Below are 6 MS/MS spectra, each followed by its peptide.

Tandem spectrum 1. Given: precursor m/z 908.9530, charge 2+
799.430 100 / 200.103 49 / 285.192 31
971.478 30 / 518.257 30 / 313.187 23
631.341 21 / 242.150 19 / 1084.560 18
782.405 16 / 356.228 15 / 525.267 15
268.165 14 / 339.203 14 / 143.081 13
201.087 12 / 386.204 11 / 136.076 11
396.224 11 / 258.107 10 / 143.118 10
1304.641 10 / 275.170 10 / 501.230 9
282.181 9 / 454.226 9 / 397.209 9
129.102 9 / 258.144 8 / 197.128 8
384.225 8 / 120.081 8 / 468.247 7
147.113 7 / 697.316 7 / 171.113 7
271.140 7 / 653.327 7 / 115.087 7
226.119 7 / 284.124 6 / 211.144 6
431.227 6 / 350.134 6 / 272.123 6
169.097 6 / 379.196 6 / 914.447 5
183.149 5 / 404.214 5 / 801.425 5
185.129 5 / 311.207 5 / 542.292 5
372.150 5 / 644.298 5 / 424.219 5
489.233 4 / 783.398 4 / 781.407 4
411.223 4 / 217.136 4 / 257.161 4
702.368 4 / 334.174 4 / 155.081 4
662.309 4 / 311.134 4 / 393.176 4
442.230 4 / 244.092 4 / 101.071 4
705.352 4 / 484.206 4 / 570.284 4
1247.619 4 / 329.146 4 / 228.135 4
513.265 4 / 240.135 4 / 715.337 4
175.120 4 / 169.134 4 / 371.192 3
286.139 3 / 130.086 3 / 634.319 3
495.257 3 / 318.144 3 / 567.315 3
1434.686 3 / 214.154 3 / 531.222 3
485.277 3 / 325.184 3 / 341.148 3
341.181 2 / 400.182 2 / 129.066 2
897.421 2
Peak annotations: 147.113 = y1 +K, 275.170 = y2 +Q, 404.214 = y3 +E, 518.257 = y4 +N, 631.341 = y5 +L, 702.368 = y6 +A, 799.430 = y7 +P, 914.447 = y8 +D, 971.478 = y9 +G, 1084.560 = y10 +L, 1247.619 = y11 +Y, 1304.641 = y12 +G, 143.081 = b2 +AA, 200.103 = b3 +G, 313.187 = b4 +L, 384.225 = b5 +A, 513.265 = b6 +E, 570.284 = b7 +G, 129.102 = y1-H2O, 130.086 = y1-NH3, 257.161 = y2-H2O, 258.144 = y2-NH3, 386.204 = y3-H2O, 501.230 = y4-NH3, 781.407 = y7-H2O, 782.405 = y7-NH3, 897.421 = y8-NH3, 495.257 = b6-H2O, 715.337 = b8-H2O, 115.087 = a2, 285.192 = a4, 356.228 = a5, 542.292 = a7, 129.066 = int AG, 143.118 = int GL-CO, 169.097 = int PA, 171.113 = int GL, 185.129 = int LA, 201.087 = int AE, 228.135 = int LN, 242.150 = int AGL, 244.092 = int NE, 258.107 = int EQ, 282.181 = int PAL, 284.124 = int DPA, 286.139 = int LGD, 334.174 = int GYL, 350.134 = int EGY, 371.192 = int GLAE, 372.150 = int NEQ, 396.224 = int PALN, 397.209 = int DPAL, 525.267 = int PALNE, 653.327 = int PALNEQ, 101.071 = Imm-Q, 136.076 = Imm-Y
First choice: AAGLAEGYLGDPALNEQK - 99%
Mods: none
Precursor mass error: -4.9 ppm
Matched intensity: 75%
Protein's organism: Neurospora crassa
Precursor neutral mass: 1815.891 Da

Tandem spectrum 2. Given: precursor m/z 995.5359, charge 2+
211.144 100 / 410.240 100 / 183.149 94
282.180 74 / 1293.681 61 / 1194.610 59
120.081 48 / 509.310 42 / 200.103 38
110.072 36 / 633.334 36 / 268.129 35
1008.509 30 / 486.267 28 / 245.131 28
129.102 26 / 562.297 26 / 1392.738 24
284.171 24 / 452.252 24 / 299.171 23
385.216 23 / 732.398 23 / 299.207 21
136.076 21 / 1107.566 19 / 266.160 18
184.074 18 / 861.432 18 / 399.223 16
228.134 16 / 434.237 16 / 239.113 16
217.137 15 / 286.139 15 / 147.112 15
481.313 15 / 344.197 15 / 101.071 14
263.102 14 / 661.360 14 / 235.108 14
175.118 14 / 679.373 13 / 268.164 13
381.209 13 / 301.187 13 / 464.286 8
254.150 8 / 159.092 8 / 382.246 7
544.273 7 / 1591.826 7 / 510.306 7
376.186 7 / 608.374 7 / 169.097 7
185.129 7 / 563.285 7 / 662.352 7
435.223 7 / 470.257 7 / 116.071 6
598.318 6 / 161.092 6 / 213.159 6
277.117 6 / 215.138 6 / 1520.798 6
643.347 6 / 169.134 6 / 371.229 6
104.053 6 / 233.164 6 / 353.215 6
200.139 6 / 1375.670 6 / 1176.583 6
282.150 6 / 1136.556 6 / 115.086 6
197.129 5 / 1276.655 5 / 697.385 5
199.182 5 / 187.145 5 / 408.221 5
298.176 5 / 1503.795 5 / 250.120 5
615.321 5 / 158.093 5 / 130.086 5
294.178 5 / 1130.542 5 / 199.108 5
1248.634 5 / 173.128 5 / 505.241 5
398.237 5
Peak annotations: 147.112 = y1 +K, 284.171 = y2 +H, 385.216 = y3 +T, 486.267 = y4 +T, 633.334 = y5 +F, 732.398 = y6 +V, 861.432 = y7 +E, 1008.509 = y8 +F, 1107.566 = y9 +V, 1194.610 = y10 +S, 1293.681 = y11 +V, 1392.738 = y12 +V, 1520.798 = y13 +Q, 1591.826 = y14 +A, 286.139 = b3 +STP, 399.223 = b4 +L, 470.257 = b5 +A, 598.318 = b6 +Q, 697.385 = b7 +V, 129.102 = y1-H2O, 130.086 = y1-NH3, 266.160 = y2-H2O, 615.321 = y5-H2O, 1176.583 = y10-H2O, 1276.655 = y11-NH3, 1503.795 = y13-NH3, 268.129 = b3-H2O, 381.209 = b4-H2O, 452.252 = b5-H2O, 679.373 = b7-H2O, 161.092 = a2, 371.229 = a4, 282.180 = int PLA, 299.171 = int AQV, 376.186 = int VFE, 398.237 = int AQVV, 410.240 = int PLAQ, 608.374 = int PLAQVV, 101.071 = Imm-Q, 110.072 = Imm-H, 120.081 = Imm-F
First choice: STPLAQVVSVFEVFTTHK - 99%
Mods: none
Precursor mass error: +0.1 ppm
Matched intensity: 53%
Protein's organism: Neurospora crassa
Precursor neutral mass: 1989.057 Da

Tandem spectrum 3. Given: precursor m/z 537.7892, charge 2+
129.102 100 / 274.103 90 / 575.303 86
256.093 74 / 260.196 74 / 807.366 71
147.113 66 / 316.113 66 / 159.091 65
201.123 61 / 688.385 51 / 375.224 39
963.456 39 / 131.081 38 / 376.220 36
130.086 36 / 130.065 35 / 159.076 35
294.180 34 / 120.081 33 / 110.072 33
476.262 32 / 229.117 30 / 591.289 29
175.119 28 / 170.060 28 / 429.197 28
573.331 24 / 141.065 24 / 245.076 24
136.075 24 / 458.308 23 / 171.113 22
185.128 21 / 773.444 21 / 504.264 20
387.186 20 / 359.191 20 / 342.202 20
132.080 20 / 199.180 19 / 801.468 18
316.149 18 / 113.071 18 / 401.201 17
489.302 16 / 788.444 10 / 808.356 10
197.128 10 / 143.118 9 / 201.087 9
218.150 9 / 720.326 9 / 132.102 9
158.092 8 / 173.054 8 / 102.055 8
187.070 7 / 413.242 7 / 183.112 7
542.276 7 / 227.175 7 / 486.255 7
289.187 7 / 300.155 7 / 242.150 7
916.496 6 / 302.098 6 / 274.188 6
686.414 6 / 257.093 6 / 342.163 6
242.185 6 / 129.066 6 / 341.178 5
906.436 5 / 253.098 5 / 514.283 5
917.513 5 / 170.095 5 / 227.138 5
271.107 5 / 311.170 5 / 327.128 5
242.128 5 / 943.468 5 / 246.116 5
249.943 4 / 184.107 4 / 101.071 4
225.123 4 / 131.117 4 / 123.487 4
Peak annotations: 147.113 = y1 +K, 260.196 = y2 +L, 375.224 = y3 +D, 504.264 = y4 +E, 575.303 = y5 +A, 688.385 = y6 +I, 801.468 = y7 +L, 916.496 = y8 +D, 159.076 = b2 +AS, 274.103 = b3 +D, 387.186 = b4 +L, 129.102 = y1-H2O, 130.086 = y1-NH3, 242.185 = y2-H2O, 486.255 = y4-H2O, 141.065 = b2-H2O, 256.093 = b3-H2O, 131.081 = a2, 359.191 = a4, 316.113 = int AED, 316.149 = int SDL, 342.202 = int DLI, 429.197 = int IAED, 102.055 = Imm-E
First choice: ASDLIAEDLK - 99%
Mods: none
Precursor mass error: +3.2 ppm
Matched intensity: 47%
Protein's organism: Neurospora crassa
Precursor neutral mass: 1073.564 Da

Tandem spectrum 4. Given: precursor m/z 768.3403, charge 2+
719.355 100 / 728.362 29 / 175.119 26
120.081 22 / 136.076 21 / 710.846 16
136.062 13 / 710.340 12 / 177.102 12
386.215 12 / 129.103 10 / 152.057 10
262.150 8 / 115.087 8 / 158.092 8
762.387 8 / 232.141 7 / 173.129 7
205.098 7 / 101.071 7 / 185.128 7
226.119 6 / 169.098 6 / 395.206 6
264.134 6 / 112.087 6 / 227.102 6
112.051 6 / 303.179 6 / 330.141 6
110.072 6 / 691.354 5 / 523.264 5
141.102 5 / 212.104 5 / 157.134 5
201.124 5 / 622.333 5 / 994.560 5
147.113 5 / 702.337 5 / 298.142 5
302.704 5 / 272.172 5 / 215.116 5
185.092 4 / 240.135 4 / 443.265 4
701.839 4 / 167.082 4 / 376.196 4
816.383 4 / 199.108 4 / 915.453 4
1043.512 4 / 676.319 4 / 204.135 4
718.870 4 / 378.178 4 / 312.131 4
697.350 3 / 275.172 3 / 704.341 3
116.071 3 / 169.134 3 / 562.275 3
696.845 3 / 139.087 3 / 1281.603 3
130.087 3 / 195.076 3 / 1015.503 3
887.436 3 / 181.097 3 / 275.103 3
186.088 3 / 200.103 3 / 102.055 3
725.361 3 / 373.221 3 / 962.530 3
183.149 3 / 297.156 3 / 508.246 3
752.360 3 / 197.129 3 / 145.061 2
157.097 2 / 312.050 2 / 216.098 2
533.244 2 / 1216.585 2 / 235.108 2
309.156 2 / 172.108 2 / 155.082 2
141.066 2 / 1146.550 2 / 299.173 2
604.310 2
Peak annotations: 175.119 = y1 +R, 232.141 = y2 +G, 395.206 = y3 +Y, 523.264 = y4 +Q, 622.333 = y5 +V, 205.098 = b2 +GF, 676.319 = b6, 158.092 = y1-NH3, 215.116 = y2-NH3, 378.178 = y3-NH3, 691.354 = y6-H3PO4, 762.387 = y7-H3PO4, 816.383 = b8-H3PO4, 915.453 = b9-H3PO4, 1043.512 = b10-H3PO4, 177.102 = a2, 264.134 = a3, 719.355 = prec-H3PO4 2+, 235.108 = int FS, 101.071 = Imm-Q, 112.087 = Imm-R-NH3, 120.081 = Imm-F, 136.076 = Imm-Y
First choice: GFSNNRAS(+79.97)VQYGR - 99%
Mods: phosphorylation on S8
Precursor mass error: -1.1 ppm
Matched intensity: 43%
Protein's organism: Neurospora crassa
Precursor neutral mass: 1534.666 Da

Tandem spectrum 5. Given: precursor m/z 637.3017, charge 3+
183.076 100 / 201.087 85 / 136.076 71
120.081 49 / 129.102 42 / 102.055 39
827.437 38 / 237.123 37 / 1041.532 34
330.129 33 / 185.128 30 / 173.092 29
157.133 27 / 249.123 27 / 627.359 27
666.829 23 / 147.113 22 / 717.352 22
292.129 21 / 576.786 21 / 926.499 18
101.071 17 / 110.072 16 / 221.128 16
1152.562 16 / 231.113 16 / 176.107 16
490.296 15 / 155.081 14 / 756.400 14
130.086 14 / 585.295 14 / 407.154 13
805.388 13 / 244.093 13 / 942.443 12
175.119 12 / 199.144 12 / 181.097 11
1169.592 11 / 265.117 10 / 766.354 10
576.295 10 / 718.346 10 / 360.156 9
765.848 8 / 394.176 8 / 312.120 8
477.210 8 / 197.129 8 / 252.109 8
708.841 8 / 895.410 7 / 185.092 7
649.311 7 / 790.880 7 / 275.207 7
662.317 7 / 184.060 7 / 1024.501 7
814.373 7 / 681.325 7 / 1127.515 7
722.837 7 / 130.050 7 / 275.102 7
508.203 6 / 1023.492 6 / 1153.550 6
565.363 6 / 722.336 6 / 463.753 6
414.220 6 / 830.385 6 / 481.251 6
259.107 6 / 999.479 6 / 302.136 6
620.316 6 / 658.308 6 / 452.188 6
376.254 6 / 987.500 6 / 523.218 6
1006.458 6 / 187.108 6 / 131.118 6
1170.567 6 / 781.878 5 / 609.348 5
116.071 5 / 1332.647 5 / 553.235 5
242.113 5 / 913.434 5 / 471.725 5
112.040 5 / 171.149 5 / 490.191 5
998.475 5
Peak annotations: 147.113 = y1 +K, 275.207 = y2 +K, 376.254 = y3 +T, 490.296 = y4 +N, 627.359 = y5 +H, 756.400 = y6 +E, 827.437 = y7 +A, 414.220 = y7 2+, 926.499 = y8 +V, 463.753 = y8 2+, 1041.532 = y9 +D, 1169.592 = y10 +Q, 585.295 = y10 2+, 1332.647 = y11 +Y, 666.829 = y11 2+, 717.352 = y12 2+ +T, 790.880 = y13 2+ +F, 130.050 = b1 +(+42.01)-S, 201.087 = b2 +A, 330.129 = b3 +E, 129.102 = y1-H2O, 130.086 = y1-NH3, 609.348 = y5-H2O, 1024.501 = y9-NH3, 1152.562 = y10-NH3, 576.295 = y10-H2O 2+, 576.786 = y10-NH3 2+, 658.308 = y11-NH3 2+, 708.841 = y12-NH3 2+, 781.878 = y13-H2O 2+, 183.076 = b2-H2O, 312.120 = b3-H2O, 102.055 = a1, 173.092 = a2, 302.136 = a3, 221.128 = int FT-CO, 231.113 = int FT-H2O, 237.123 = int TY-CO, 244.093 = int QD, 249.123 = int FT, 252.109 = int HN, 265.117 = int TY, 292.129 = int YQ, 407.154 = int YQD, 452.188 = int AEHN, 481.251 = int HNTK, 508.203 = int TYQD, 101.071 = Imm-Q, 110.072 = Imm-H, 120.081 = Imm-F, 136.076 = Imm-Y
First choice: (+42.01)-SAEFTYQDVAEHNTKK - 99%
Mods: acetylation on the N-terminus
Precursor mass error: -1.1 ppm
Matched intensity: 72%
Protein's organism: Neurospora crassa
Precursor neutral mass: 1908.883 Da

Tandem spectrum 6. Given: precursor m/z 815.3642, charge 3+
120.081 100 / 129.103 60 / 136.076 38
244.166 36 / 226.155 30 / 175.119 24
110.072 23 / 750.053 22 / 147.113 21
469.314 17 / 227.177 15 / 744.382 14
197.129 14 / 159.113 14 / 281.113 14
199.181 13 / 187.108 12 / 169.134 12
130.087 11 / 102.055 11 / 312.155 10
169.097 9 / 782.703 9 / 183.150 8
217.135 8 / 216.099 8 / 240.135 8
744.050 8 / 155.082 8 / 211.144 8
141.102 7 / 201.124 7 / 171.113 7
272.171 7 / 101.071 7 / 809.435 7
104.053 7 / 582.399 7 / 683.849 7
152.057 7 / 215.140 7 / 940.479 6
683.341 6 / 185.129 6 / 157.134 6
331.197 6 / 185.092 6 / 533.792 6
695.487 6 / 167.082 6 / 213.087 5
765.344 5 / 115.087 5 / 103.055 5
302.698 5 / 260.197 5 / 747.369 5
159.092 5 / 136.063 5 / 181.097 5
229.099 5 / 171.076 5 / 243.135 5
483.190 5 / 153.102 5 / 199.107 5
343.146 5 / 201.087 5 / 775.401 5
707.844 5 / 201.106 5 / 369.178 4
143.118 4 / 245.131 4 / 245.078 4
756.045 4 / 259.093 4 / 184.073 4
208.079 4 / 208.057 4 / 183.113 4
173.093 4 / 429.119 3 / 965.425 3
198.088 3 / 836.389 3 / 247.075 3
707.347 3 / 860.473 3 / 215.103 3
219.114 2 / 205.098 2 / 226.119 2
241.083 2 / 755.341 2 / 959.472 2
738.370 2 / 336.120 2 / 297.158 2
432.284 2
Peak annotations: 147.113 = y1 +K, 244.166 = y2 +P, 469.314 = y4 +PK, 582.399 = y5 +L, 695.487 = y6 +L, 129.103 = b2 2+ +KK, 765.344 = b6, 836.389 = b7 +A, 965.425 = b8 +E, 130.087 = y1-NH3, 226.155 = y2-H2O, 782.703 = prec-H3PO4 3+, 102.055 = Imm-E, 136.076 = Imm-Y
First choice: KKDDDYAEEDS(+79.97)DEELLPKPK - 85%
Mods: phosphorylation on S11
Precursor mass error: +1.1 ppm
Matched intensity: 28%
Protein's organism: Neurospora crassa
Precursor neutral mass: 2443.071 Da

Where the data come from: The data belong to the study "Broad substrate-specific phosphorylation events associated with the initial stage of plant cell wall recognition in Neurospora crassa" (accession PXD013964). The sample is from Neurospora crassa. Cleaved with trypsin. The mass spectrometer used for acquisition was Q Exactive.